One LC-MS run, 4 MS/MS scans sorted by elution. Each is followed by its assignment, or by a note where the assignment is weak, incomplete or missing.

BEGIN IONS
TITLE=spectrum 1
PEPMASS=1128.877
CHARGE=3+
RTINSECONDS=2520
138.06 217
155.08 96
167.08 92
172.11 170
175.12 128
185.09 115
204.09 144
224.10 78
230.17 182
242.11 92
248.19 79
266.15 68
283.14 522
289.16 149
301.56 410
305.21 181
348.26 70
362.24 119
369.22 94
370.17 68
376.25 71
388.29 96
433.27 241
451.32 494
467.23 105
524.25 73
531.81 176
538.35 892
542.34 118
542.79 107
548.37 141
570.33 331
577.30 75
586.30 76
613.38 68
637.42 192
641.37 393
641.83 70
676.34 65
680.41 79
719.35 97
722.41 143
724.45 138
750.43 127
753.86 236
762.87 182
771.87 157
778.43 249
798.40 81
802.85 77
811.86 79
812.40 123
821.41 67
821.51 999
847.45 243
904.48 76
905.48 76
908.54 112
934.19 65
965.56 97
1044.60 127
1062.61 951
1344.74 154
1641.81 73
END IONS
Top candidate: [TMTpro]-GAHAHS[Phospho]GPTSAGSSSVPS[Phospho]PGQPGSPSVSK[TMTpro] at M+1
Estimated confidence: 15%
Lower-ranked matches: [TMTpro]-GAHAHSGPTSAGSS[Phospho]SVPS[Phospho]PGQPGSPSVSK[TMTpro] at M+1 (confidence 10%); [TMTpro]-GAHAHSGPTSAGSSS[Phospho]VPS[Phospho]PGQPGSPSVSK[TMTpro] at M+1 (confidence 10%); [TMTpro]-GAHAHSGPTSAGS[Phospho]SSVPS[Phospho]PGQPGSPSVSK[TMTpro] at M+1 (confidence 10%); something else (confidence 55%)
Too few site-determining ions to place the modification firmly.
Fragment ions (top candidate):
mz,ion
451.32,y1
538.35,y2
637.42,y3
724.45,y4
821.51,y5
908.54,y6
965.56,y7
1062.61,y8
531.81,y8^2
1344.74,y11
362.24,b1
433.27,b2
570.33,b3
641.37,b4
778.43,b5
1044.60,y8-H2O
847.45,b6-H3PO4
904.48,b7-H3PO4
542.34,a3
613.38,a4
750.43,a5
155.08,int GP
167.08,int SP-H2O
185.09,int SP
224.10,int PGS-H2O
242.11,int PGS
283.14,int PGQ
370.17,int QPGS
524.25,int PGQPGS
305.21,tag ion
905.48,b7-H3PO4 isotope

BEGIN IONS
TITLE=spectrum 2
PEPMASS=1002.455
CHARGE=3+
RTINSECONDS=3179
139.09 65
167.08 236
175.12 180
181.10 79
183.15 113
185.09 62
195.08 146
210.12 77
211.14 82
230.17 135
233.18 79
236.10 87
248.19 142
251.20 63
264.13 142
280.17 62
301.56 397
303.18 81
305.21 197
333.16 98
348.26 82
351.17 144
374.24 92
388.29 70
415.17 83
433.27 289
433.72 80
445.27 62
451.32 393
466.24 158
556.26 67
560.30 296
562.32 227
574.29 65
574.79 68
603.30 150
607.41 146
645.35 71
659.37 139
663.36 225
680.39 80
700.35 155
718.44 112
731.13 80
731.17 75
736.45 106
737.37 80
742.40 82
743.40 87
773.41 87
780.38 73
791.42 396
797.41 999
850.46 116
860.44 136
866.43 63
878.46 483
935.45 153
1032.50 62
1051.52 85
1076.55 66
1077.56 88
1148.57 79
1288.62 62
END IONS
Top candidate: [TMTpro]-QETQSPTM[Oxidation]SPLAS[Phospho]PPSS[Phospho]PPHYQR at M+2
Estimated confidence: 60%
Lower-ranked matches: [TMTpro]-QETQSPTM[Oxidation]S[Phospho]PLASPPSS[Phospho]PPHYQR at M+2 (confidence 25%); [TMTpro]-QETQSPTM[Oxidation]SPLASPPS[Phospho]S[Phospho]PPHYQR at M+2 (confidence 10%)
Too few site-determining ions to place the modification firmly.
Fragment ions (top candidate):
mz,ion
175.12,y1
303.18,y2
466.24,y3
603.30,y4
700.35,y5
797.41,y6
433.27,b1
562.32,b2
663.36,b3
791.42,b4
878.46,b5
1076.55,b7
780.38,y6-NH3
866.43,y7-H3PO4
433.72,y7-H3PO4^2
574.29,y10-H3PO4^2
645.35,b3-H2O
773.41,b4-H2O
860.44,b5-H2O
850.46,a5
167.08,int SP-H2O
183.15,int PL-CO
185.09,int SP
211.14,int PL
305.21,tag ion
574.79,y10-H3PO4^2 isotope
1077.56,b7 isotope

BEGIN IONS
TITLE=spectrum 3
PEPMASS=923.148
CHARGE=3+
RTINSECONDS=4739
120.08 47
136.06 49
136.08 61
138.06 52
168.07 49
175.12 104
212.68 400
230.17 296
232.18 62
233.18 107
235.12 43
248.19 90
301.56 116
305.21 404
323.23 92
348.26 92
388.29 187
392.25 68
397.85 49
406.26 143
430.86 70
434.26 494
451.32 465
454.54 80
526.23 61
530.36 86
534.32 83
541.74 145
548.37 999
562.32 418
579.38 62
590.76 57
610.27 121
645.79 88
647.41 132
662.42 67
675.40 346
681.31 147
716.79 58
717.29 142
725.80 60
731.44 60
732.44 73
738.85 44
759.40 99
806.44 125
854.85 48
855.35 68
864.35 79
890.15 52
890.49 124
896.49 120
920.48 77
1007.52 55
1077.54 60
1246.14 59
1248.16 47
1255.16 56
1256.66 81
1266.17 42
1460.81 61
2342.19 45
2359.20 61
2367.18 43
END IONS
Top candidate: [TMTpro]-EQLMNSSLGSGTASLRS[Phospho]NPK[TMTpro] at M+2
Estimated confidence: 80%
Lower-ranked matches: [TMTpro]-EQLMNSSLGSGTAS[Phospho]LRSNPK[TMTpro] at M+2 (confidence 10%)
Too few site-determining ions to place the modification firmly.
Fragment ions (top candidate):
mz,ion
451.32,y1
548.37,y2
662.42,y3
1256.66,y8
434.26,b1
562.32,b2
675.40,b3
806.44,b4
920.48,b5
1007.52,b6
530.36,y2-H2O
731.44,y4-H3PO4
1460.81,y12-H3PO4
406.26,a1
534.32,a2
647.41,a3
305.21,tag ion
732.44,y4-H3PO4 isotope

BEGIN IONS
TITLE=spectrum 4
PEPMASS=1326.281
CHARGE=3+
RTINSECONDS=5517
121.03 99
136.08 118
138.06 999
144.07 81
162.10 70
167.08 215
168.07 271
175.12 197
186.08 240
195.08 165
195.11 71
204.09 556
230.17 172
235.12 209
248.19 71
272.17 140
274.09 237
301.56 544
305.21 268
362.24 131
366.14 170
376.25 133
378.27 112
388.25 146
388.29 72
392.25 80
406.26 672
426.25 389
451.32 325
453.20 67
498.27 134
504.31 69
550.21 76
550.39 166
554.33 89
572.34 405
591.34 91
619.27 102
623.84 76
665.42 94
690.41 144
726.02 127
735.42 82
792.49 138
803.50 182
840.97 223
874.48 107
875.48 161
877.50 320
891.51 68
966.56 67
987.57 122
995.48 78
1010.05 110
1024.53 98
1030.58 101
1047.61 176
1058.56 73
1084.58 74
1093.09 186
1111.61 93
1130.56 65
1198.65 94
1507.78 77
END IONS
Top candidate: [TMTpro]-TPS[Phospho]PPEEPS[Phospho]PLPS[Phospho]PTAS[Phospho]PNHTLAPASPAPVRPR
Estimated confidence: 85%
Lower-ranked matches: something else (confidence 15%)
Fragment ions:
mz,ion
175.12,y1
272.17,y2
792.49,y7
1047.61,y10
735.42,y14^2
840.97,y16^2
406.26,b1
1030.58,y10-NH3
875.48,y17-H3PO4^2
1010.05,y20-H3PO4^2
572.34,b3-H3PO4
1024.53,b7-H3PO4
378.27,a1
453.20,int PPEE
305.21,tag ion

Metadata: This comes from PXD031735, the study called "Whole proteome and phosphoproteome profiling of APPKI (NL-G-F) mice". Sample source (organism): Mus musculus. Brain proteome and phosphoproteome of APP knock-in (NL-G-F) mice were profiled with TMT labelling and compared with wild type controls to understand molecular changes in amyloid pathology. Sample conditions: material: brain. The digest was prepared with trypsin. Peptides were fragmented with HCD and the spectra were recorded on Q Exactive HF.